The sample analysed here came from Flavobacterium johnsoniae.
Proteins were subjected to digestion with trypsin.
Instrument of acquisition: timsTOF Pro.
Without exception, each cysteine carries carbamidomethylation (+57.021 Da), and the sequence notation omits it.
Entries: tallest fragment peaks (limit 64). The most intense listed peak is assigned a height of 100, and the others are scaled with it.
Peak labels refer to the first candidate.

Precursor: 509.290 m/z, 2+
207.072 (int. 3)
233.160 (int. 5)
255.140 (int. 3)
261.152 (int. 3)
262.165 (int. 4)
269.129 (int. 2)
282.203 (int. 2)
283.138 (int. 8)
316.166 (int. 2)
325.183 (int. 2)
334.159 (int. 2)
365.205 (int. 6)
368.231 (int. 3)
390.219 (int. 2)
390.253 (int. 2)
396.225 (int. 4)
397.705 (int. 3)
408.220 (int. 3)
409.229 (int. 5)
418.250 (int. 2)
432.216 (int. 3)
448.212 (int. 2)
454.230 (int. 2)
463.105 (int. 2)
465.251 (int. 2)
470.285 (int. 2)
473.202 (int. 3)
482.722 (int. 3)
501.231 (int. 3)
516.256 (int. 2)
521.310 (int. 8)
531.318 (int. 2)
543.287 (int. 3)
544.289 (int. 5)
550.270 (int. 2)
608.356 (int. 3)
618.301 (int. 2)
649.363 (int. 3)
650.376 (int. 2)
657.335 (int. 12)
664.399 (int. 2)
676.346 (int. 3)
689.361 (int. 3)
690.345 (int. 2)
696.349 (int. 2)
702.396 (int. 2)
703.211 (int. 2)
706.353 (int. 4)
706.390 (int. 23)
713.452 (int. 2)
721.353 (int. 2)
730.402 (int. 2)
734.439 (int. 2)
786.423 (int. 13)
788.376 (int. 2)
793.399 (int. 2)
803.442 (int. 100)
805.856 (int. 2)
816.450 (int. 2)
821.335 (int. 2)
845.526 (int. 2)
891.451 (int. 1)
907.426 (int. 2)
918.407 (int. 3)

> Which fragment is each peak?
y(2): 261.15
y(3): 408.22
y(4): 521.31
y(5): 649.36
y(5)(2+): 325.18
y(6): 706.39
y(7): 803.44
y(6)-NH3: 689.36
y(7)-NH3: 786.42
int PGQ: 283.14
int PGQIF: 543.29
int PGQIFN: 657.34

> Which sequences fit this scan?
  TLPGQIFNK (high)

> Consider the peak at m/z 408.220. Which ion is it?
That peak, m/z 408.220, is y(3): the last 3 residues (FNK), charge 1+.

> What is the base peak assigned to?
m/z 803.442 is assigned as y(7), that is, the last 7 residues (PGQIFNK), charge 1+.

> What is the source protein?
Butirosin biosynthesis protein H, N-terminal (SAMN05444388_101851, A0A1M6PZD4), residues 61 to 69 (shared; other genes: 1).

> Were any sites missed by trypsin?
No, none.